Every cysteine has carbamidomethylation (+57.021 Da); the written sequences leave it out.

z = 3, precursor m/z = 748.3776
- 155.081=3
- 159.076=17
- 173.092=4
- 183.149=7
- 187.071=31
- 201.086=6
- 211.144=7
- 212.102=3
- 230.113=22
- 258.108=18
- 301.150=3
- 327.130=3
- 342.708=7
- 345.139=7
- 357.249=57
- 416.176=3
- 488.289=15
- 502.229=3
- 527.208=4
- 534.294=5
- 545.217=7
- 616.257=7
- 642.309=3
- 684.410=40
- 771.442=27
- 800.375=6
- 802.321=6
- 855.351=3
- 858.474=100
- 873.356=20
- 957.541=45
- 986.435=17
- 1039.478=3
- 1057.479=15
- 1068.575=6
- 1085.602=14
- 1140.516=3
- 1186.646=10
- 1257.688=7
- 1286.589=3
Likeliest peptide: GEASAEEQALATQVSSPVMPIK - 99%
Mods: none
Chemical formula: C95H159N25O35S
Theoretical neutral mass: 2242.1151 Da
Precursor error: -1.8 ppm
Bond coverage: 16 of 21
From protein: 60S ribosomal protein L13 (NEZAVI_LOCUS3535, A0A9P0E5P8)
Precursor neutral mass: 2242.111 Da
Assigned peaks: int AT-18 at 155.081, a(2) at 159.076, int AT at 173.092, int PI-28 at 183.149, b(2) at 187.071, int EA at 201.086, int PI at 211.144, a(3) at 230.113, b(3) at 258.108, int ATQ at 301.150, b(4)-18 at 327.130, y(6)^2 at 342.708, b(4) at 345.139, y(3) at 357.249, b(5) at 416.176, y(4) at 488.289, b(6)-18 at 527.208, y(10)-18^2 at 534.294, b(6) at 545.217, y(6) at 684.410, y(7) at 771.442, b(8) at 802.321, b(9)-18 at 855.351, y(8) at 858.474, b(9) at 873.356, y(9) at 957.541, b(10) at 986.435, b(11) at 1057.479, y(10)-17 at 1068.575, y(10) at 1085.602, b(12)-18 at 1140.516, y(11) at 1186.646, y(12) at 1257.688, b(13) at 1286.589

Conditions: Taxon: Nezara viridula. Salivary glands from four mature females dissected, crushed and sonicated in extraction buffer; reduced, alkylated, cleaned up with a 2D Clean-Up Kit, digested in solution with trypsin; LC-MS/MS on Q Exactive Plus, positive ion mode. Sample conditions: material: salivary glands; sex and stage: mature female; extract: soluble protein extract, trypsin digest. Proteins were cut into peptides with trypsin. Recorded on Q Exactive Plus.